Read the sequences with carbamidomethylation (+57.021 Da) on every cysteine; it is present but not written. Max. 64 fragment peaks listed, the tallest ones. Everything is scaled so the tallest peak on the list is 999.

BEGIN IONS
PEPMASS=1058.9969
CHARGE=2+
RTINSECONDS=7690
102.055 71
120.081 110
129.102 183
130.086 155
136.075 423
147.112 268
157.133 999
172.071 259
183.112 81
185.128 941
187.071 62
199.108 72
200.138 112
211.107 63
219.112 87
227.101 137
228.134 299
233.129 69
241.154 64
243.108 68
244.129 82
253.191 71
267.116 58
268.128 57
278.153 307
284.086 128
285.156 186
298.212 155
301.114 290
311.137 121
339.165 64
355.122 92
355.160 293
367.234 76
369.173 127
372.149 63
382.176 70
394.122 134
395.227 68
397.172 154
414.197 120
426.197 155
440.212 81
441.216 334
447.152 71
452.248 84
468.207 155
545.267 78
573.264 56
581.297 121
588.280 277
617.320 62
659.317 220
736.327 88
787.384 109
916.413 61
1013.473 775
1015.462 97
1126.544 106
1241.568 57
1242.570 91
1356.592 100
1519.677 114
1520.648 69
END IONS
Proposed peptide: AILNGEYDDLPEQAFYMK
Est. probability: 0.99
Mods: none
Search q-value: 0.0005
Neutral mass: 2115.979 Da
Order not shown by the fragments: A1-I2, N4-E6
Peak assignments: a2 (157.133), b2 (185.128), y8 (1013.473), immonium Y (136.075), y3 (441.216), y2 (278.153), internal LN (228.134), internal PEQ (355.160), internal NGE (301.114), y4 (588.280), y1 (147.112), internal NG (172.071), y5 (659.317), internal LNG (285.156), y1-H2O (129.102), internal PEQA (426.197), y1-NH3 (130.086), b3 (298.212), internal PE (227.101), internal YDD (394.122), internal FY (311.137), b6-NH3 (581.297), internal LNGE (414.197), y12 (1519.677), internal LN-CO (200.138), immonium F (120.081), y6 (787.384), y9 (1126.544), y11 (1356.592), internal PEQAFY (736.327), internal AF (219.112), b5-NH3 (452.248), internal PE-CO (199.108), immonium E (102.055), internal AFY (382.176), b4-NH3 (395.227), internal GE (187.071), y7 (916.413), y10 (1241.568), internal PEQAF (573.264)

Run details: The proteins underwent trypsin digestion. Which instrument and fragmentation? Q Exactive and HCD.